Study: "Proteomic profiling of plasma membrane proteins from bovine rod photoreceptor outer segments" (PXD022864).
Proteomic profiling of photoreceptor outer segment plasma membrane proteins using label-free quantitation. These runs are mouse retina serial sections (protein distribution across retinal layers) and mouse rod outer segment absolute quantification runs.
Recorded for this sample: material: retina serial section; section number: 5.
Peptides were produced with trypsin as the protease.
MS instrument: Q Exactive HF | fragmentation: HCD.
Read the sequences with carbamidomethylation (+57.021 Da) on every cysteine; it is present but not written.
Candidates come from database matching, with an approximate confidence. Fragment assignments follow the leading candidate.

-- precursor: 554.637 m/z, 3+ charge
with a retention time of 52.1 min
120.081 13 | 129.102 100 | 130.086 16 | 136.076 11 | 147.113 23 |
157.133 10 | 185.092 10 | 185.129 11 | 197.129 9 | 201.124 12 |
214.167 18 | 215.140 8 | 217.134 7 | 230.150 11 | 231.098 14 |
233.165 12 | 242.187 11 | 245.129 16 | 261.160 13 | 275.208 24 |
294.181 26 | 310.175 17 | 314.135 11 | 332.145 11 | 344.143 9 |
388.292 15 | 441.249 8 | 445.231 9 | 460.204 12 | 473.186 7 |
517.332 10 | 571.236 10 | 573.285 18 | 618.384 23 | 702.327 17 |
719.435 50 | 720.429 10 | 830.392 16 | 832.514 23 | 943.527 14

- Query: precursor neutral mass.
  Subtract 1.00728 from the m/z and multiply the result by 3: 1660.889 Da.

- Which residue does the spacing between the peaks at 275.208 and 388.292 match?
  The gap comes to 113.084. The residue that fits is leucine or isoleucine (L/I), residue mass 113.084.

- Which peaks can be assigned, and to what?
  y1-H2O 129.10
y6 719.44
y2 275.21
y1 147.11
y5 618.38
y7 832.51
b5 573.29
b6 702.33
b7 830.39
y1-NH3 130.09
y3 388.29
b4 460.20
int(TTE) 332.15
b2 230.15
int(TTE-H2O) 314.14
y4 517.33
int(LTTE) 445.23
int(DDL) 344.14
int(DDLE) 473.19

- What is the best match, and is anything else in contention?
  TKDDLEQLTTEIKK 0.99

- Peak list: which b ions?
  b2, b4, b5, b6 and b7.